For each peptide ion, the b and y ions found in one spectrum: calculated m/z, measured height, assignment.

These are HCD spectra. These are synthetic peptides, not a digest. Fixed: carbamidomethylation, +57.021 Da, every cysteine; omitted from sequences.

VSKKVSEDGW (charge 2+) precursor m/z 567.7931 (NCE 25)
[187.108:14.2] = b2
[205.097:54.3] = y1
[262.119:49.1] = y2
[377.146:17.9] = y3
[437.237:39.6] = b8^2+
[443.298:26.0] = b4
[465.748:27.4] = b9^2+
[474.743:63.0] = y8^2+
[506.188:7.5] = y4
[518.259:100.0] = y9^2+
[542.366:38.7] = b5
[593.220:27.2] = y5
[629.398:10.1] = b6
[692.289:12.5] = y6
[758.441:23.4] = b7
[820.384:35.1] = y7
[873.468:52.6] = b8
[930.489:57.6] = b9
[948.479:50.2] = y8
[1035.510:29.0] = y9

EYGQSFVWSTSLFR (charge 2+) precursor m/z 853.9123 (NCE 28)
[175.119:18.8] = y1
[293.113:8.5] = b2
[322.187:9.7] = y2
[623.351:9.8] = y5
[710.383:46.9] = y6
[789.391:8.5] = y13^2+
[896.462:100.0] = y7
[995.531:50.4] = y8
[1142.599:31.4] = y9
[1229.631:44.7] = y10
[1414.711:18.4] = y12

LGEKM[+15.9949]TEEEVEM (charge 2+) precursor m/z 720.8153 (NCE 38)
[150.058:100.0] = y1
[171.113:25.7] = b2
[279.101:17.3] = y2
[300.155:15.0] = b3
[338.670:1.5] = b6^2+
[403.192:12.7] = b7^2+
[428.250:14.9] = b4
[467.713:22.1] = b8^2+
[532.234:14.3] = b9^2+
[575.286:17.7] = b5
[676.333:15.4] = b6
[805.376:23.3] = b7
[934.419:25.9] = b8
[1063.461:33.5] = b9
[1162.530:3.9] = b10

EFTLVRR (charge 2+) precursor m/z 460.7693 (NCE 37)
[175.119:100.0] = y1
[272.190:8.9] = y4^2+
[277.118:19.1] = b2
[322.714:23.1] = y5^2+
[331.220:5.9] = y2
[378.166:10.9] = b3
[396.248:57.6] = y6^2+
[430.288:11.2] = y3
[491.250:1.8] = b4
[543.373:11.2] = y4
[644.420:18.7] = y5
[746.420:10.4] = b6
[791.489:1.7] = y6

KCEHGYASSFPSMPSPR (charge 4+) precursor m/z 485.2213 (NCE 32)
[175.119:5.3] = y1
[228.632:20.7] = y4^2+
[272.172:8.4] = y2
[278.121:1.3] = b4^2+
[289.133:0.6] = b2
[294.152:1.4] = y5^2+
[306.632:1.0] = b5^2+
[359.204:8.9] = y3
[386.195:4.8] = y7^2+
[388.163:2.4] = b6^2+
[418.175:0.3] = b3
[423.682:6.5] = b7^2+
[451.196:0.4] = b12^3+
[456.257:100.0] = y4
[467.198:4.5] = b8^2+
[510.714:12.6] = b9^2+
[527.227:0.4] = b14^3+
[555.234:2.4] = b4
[556.238:0.7] = b15^3+
[584.248:15.6] = b10^2+
[587.297:10.4] = y5
[612.256:1.7] = b5
[632.774:1.8] = b11^2+
[674.329:11.5] = y6
[676.290:2.8] = b12^2+
[771.382:4.5] = y7
[775.319:1.5] = b6
[846.356:2.9] = b7
[933.388:1.7] = b8
[1020.420:4.3] = b9
[1167.489:5.0] = b10

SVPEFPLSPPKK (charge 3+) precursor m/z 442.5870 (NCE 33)
[147.113:16.4] = y1
[187.108:21.5] = b2
[235.160:10.9] = y4^2+
[275.208:5.4] = y2
[278.676:1.7] = y5^2+
[372.261:24.8] = y3
[383.745:14.1] = y7^2+
[457.279:4.4] = y8^2+
[469.313:100.0] = y4
[556.345:38.2] = y5
[570.327:7.0] = y10^2+
[669.429:7.7] = y6
[766.482:55.2] = y7
[913.551:25.0] = y8
[1042.593:9.9] = y9

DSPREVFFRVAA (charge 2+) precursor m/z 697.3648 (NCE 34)
[161.092:3.4] = y2
[203.066:1.8] = b2
[260.160:0.8] = y3
[416.203:0.4] = b7^2+
[416.262:1.4] = y4
[456.220:1.8] = b4
[489.738:0.5] = b8^2+
[547.809:1.3] = y9^2+
[563.330:3.0] = y5
[567.788:9.1] = b9^2+
[585.263:1.3] = b5
[596.335:11.3] = y10^2+
[617.322:1.6] = b10^2+
[639.851:100.0] = y11^2+
[652.841:3.3] = b11^2+
[684.331:3.4] = b6
[710.398:7.8] = y6
[809.467:6.6] = y7
[831.400:5.2] = b7
[938.509:8.8] = y8
[978.468:2.3] = b8

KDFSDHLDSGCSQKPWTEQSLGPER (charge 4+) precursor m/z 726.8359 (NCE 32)
[175.119:39.7] = y1
[244.129:11.1] = b2
[349.158:4.8] = b9^3+
[365.661:37.2] = b6^2+
[391.198:6.2] = b3
[401.214:25.7] = y3
[422.203:13.6] = b7^2+
[458.230:100.0] = y8^2+
[458.236:100.0] = y4
[479.717:40.6] = b8^2+
[523.233:9.3] = b9^2+
[551.744:13.9] = b10^2+
[568.255:9.5] = b15^3+
[571.320:39.6] = y5
[593.257:25.7] = b5
[631.759:11.1] = b11^2+
[650.320:29.1] = y11^2+
[658.352:60.2] = y6
[714.367:17.4] = y12^2+
[730.315:51.7] = b6
[739.304:9.8] = b13^2+
[786.410:38.4] = y7
[803.352:7.5] = b14^2+
[821.913:12.2] = y14^2+
[843.400:15.5] = b7
[915.453:29.3] = y8
[926.080:18.7] = y24^3+
[930.439:19.6] = y16^2+
[958.427:9.4] = b8
[973.955:17.0] = y17^2+
[1016.501:32.5] = y9
[1031.468:25.6] = y18^2+
[1202.580:13.6] = y10
[1299.633:78.1] = y11

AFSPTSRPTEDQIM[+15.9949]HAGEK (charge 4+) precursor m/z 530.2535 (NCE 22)
[147.113:0.6] = y1
[219.113:13.7] = b2
[306.145:4.6] = b3
[401.200:1.4] = y7^2+
[465.229:0.5] = y8^2+
[572.605:3.7] = y15^3+
[604.956:48.4] = y16^3+
[633.967:100.0] = y17^3+
[682.990:5.2] = y18^3+
[686.314:0.6] = y12^2+
[807.881:0.7] = y14^2+
[858.404:1.9] = y15^2+
[906.931:0.9] = y16^2+

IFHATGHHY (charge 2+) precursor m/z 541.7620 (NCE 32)
[182.081:4.0] = y1
[261.160:3.7] = b2
[319.140:57.3] = y2
[398.219:42.1] = b3
[411.686:100.0] = y7^2+
[451.225:10.7] = b8^2+
[456.199:7.2] = y3
[469.256:8.3] = b4
[485.220:30.0] = y8^2+
[513.220:6.5] = y4
[570.303:3.6] = b5
[614.268:27.7] = y5
[627.325:8.5] = b6
[685.305:60.8] = y6
[764.384:19.9] = b7
[822.364:33.1] = y7
[969.433:5.3] = y8

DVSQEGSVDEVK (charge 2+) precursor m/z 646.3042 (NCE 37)
[147.113:57.6] = y1
[215.103:89.5] = b2
[246.181:49.8] = y2
[302.135:29.2] = b3
[375.224:20.6] = y3
[490.251:54.5] = y4
[559.236:5.9] = b5
[589.319:21.4] = y5
[676.351:19.5] = y6
[733.373:100.0] = y7
[862.415:75.6] = y8
[990.474:10.0] = y9
[1077.506:38.1] = y10